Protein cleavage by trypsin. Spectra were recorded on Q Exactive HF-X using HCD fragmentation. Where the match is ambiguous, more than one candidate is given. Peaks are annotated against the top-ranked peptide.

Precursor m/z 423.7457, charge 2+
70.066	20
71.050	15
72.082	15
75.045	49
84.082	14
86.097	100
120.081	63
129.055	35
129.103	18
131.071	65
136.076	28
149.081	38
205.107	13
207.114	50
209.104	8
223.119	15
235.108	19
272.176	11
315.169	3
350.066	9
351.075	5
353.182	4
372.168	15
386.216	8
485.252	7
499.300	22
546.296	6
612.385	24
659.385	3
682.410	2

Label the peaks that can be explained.
272.176: y2; 386.216: y3; 499.300: y4; 612.385: y5; 235.108: b2; 207.114: a2; 70.066: P immonium; 86.097: L/I immonium; 120.081: F immonium

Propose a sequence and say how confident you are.
SFIINPR - very high, 98%